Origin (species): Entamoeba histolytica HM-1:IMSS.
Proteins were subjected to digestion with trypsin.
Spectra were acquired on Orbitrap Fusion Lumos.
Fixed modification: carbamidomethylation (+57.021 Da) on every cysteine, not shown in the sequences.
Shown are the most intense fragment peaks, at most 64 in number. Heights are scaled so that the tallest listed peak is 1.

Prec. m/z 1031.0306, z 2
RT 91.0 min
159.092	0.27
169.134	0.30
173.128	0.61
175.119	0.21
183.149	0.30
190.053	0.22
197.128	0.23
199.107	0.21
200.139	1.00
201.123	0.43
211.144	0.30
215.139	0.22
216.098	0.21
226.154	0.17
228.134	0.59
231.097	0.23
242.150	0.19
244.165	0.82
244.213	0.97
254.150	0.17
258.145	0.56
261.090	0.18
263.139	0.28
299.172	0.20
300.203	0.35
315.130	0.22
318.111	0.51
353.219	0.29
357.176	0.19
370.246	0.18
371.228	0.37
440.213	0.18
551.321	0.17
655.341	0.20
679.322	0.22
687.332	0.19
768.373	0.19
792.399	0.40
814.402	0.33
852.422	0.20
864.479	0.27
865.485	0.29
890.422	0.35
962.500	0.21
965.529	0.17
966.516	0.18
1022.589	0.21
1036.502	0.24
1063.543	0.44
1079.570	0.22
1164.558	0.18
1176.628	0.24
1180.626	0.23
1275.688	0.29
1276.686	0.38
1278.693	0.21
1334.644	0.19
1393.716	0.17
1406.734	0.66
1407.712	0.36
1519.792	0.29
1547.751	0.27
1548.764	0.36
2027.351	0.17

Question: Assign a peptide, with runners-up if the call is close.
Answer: NIADQLTEITTYFYQIK
Certainty: 99%

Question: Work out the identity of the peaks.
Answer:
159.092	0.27 [unknown]
169.134	0.30 [unknown]
173.128	0.61 [unknown]
175.119	0.21 [unknown]
183.149	0.30 [unknown]
190.053	0.22 [unknown]
197.128	0.23 [unknown]
199.107	0.21 [unknown]
200.139	1.00 [a2]
201.123	0.43 [unknown]
211.144	0.30 [unknown]
215.139	0.22 [unknown]
216.098	0.21 [unknown]
226.154	0.17 [unknown]
228.134	0.59 [b2]
231.097	0.23 [unknown]
242.150	0.19 [unknown]
244.165	0.82 [unknown]
244.213	0.97 [unknown]
254.150	0.17 [unknown]
258.145	0.56 [unknown]
261.090	0.18 [unknown]
263.139	0.28 [unknown]
299.172	0.20 [b3]
300.203	0.35 [unknown]
315.130	0.22 [int(ADQ)]
318.111	0.51 [unknown]
353.219	0.29 [unknown]
357.176	0.19 [int(DQL)]
370.246	0.18 [y3-H2O]
371.228	0.37 [y3-NH3]
440.213	0.18 [unknown]
551.321	0.17 [y4]
655.341	0.20 [b6]
679.322	0.22 [unknown]
687.332	0.19 [unknown]
768.373	0.19 [unknown]
792.399	0.40 [unknown]
814.402	0.33 [unknown]
852.422	0.20 [unknown]
864.479	0.27 [unknown]
865.485	0.29 [unknown]
890.422	0.35 [unknown]
962.500	0.21 [y7]
965.529	0.17 [unknown]
966.516	0.18 [unknown]
1022.589	0.21 [unknown]
1036.502	0.24 [unknown]
1063.543	0.44 [y8]
1079.570	0.22 [unknown]
1164.558	0.18 [unknown]
1176.628	0.24 [y9]
1180.626	0.23 [unknown]
1275.688	0.29 [unknown]
1276.686	0.38 [unknown]
1278.693	0.21 [unknown]
1334.644	0.19 [unknown]
1393.716	0.17 [unknown]
1406.734	0.66 [y11]
1407.712	0.36 [unknown]
1519.792	0.29 [y12]
1547.751	0.27 [unknown]
1548.764	0.36 [unknown]
2027.351	0.17 [unknown]

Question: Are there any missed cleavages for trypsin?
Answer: No site was missed.

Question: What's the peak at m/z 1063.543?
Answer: At m/z 1063.543 the ion is y8, which denotes the last 8 residues (TTYFYQIK), charge 1+.

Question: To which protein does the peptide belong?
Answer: Vacuolar protein sorting-associated protein 54 C-terminal domain-containing protein (EHI_189870, C4M709), residues 181 to 197.